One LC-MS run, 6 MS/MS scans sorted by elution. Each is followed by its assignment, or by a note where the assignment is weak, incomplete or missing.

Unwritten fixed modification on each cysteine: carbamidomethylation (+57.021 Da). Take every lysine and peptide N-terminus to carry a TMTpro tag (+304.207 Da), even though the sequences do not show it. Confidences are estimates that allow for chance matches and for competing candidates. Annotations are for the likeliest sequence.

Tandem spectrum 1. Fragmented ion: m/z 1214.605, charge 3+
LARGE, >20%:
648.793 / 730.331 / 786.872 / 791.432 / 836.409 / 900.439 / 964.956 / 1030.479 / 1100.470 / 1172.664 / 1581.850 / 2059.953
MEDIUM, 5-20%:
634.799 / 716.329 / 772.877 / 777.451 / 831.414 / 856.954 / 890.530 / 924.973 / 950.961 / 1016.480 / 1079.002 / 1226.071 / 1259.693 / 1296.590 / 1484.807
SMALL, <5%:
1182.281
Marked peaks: 777.451 -> y3 +YYK; 890.530 -> y4 +I; 1172.664 -> y7 +PAN; 1259.693 -> y8 +S; 1484.807 -> y10 +PQ; 1581.850 -> y11 +P; 791.432 -> y11^2+; 856.954 -> y12^2+ +M; 1100.470 -> b7; 1296.590 -> b9 +PV; 648.793 -> b9^2+; 730.331 -> b10^2+ +Y; 786.872 -> b11^2+ +I; 836.409 -> b12^2+ +V; 900.439 -> b13^2+ +Q; 964.956 -> b14^2+ +E; 2059.953 -> b15 +M; 1030.479 -> b15^2+; 1079.002 -> b16^2+ +P; 1226.071 -> b19-H2O^2+
Suggested sequence: VSGDY(ph)GHPVYIVQEMPPQSPANIYYK with an M+1 precursor (prob. 0.99)

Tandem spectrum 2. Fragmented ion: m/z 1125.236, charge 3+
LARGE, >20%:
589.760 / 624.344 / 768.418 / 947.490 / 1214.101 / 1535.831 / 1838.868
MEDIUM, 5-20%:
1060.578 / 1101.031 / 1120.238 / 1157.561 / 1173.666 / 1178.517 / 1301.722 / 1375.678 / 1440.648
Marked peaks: 624.344 -> y6; 947.490 -> y9 +PPE; 1060.578 -> y10 +L; 1173.666 -> y11 +L; 1301.722 -> y12 +Q; 1535.831 -> y14 +PH; 768.418 -> y14^2+; 1178.517 -> b7; 1440.648 -> b9 +YV; 1838.868 -> b13; 1157.561 -> b17^2+; 1214.101 -> b18^2+ +L; 1375.678 -> b21^2+ +PPE
Suggested sequence: SFNNPAY(ph)YVLEGVPHQLLPPEPPSPAR (prob. 0.90)

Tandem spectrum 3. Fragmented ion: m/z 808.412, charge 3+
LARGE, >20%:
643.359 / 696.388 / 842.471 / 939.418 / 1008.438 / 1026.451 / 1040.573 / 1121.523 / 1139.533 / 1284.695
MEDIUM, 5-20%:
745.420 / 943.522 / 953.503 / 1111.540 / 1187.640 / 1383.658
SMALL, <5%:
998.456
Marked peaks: 745.420 -> y7; 842.471 -> y8 +P; 943.522 -> y9 +T; 1040.573 -> y10 +P; 1187.640 -> y11 +F; 1284.695 -> y12 +P; 696.388 -> b3 +LDY; 939.418 -> b4 +Y(ph); 1026.451 -> b5 +S; 1139.533 -> b6 +I; 1383.658 -> b8 +PF; 1008.438 -> b5-H2O; 1121.523 -> b6-H2O; 998.456 -> a5; 1111.540 -> a6
Suggested sequence: LDYY(ph)SIPFPTPTTPLTGR (prob. 0.60); else LDY(ph)YSIPFPTPTTPLTGR (prob. 0.40)

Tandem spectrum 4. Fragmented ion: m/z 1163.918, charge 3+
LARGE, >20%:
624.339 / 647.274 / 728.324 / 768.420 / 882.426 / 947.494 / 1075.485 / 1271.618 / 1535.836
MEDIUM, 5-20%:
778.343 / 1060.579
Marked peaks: 947.494 -> y9; 1060.579 -> y10 +L; 1535.836 -> y14; 768.420 -> y14^2+
Suggested sequence: NSFNNPAYY(ph)VLEGVPHQLLPPEPPSPAR with an M+2 precursor (prob. 0.30); else NSFNNPAY(ph)YVLEGVPHQLLPPEPPSPAR with an M+2 precursor (prob. 0.25); else none of these (prob. 0.45)

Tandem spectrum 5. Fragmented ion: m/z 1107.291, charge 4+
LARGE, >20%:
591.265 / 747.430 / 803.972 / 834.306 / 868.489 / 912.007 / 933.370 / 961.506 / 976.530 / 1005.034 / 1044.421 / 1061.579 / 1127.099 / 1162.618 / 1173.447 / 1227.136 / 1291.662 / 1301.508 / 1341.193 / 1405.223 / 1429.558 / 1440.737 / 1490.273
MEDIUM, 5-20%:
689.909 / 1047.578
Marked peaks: 591.265 -> y5; 834.306 -> y6 +Y(ph); 933.370 -> y7 +V; 689.909 -> b7^2+; 747.430 -> b8^2+ +D; 803.972 -> b9^2+ +L; 868.489 -> b10^2+ +E; 912.007 -> b11^2+ +S; 976.530 -> b12^2+ +E; 1005.034 -> b13^2+ +G; 1061.579 -> b14^2+ +L; 1127.099 -> b15^2+ +M; 1162.618 -> b16^2+ +A; 1227.136 -> b17^2+ +E; 1291.662 -> b18^2+ +E; 1341.193 -> b19^2+ +V; 1405.223 -> b20^2+ +Q; 1440.737 -> b21^2+ +A; 1490.273 -> b22^2+ +V; 1173.447 -> y9-NH3; 1301.508 -> y10-NH3; 1429.558 -> y11-NH3
Suggested sequence: DINKVAEDLESEGLMAEEVQAVQQQEVY(ph)GMMPR with an M+1 precursor (prob. 0.98)

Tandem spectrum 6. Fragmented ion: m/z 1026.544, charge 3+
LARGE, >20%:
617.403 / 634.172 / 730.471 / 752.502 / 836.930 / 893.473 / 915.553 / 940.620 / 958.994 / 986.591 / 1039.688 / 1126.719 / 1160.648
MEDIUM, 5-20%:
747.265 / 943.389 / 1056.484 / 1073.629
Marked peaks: 915.553 -> y5; 986.591 -> y6 +A; 1073.629 -> y7 +S; 1160.648 -> y8 +S; 617.403 -> b3 +VVN; 730.471 -> b4 +L; 940.620 -> b6 +PL; 1039.688 -> b7 +V; 1126.719 -> b8 +S
Suggested sequence: VVNLPLVSSTY(ph)DLMSSAYLSTK with an M+1 precursor (prob. 0.65); else VVNLPLVSST(ph)YDLMSSAYLSTK with an M+1 precursor (prob. 0.15); else VVNLPLVSS(ph)TYDLMSSAYLSTK with an M+1 precursor (prob. 0.10)

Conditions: Taxon: Homo sapiens. Recorded for this sample: strain: Cuto28 (ROS1 fusion lung adenocarcinoma cell line); material: cells. Protease for the digest: trypsin. These spectra were measured on Q Exactive.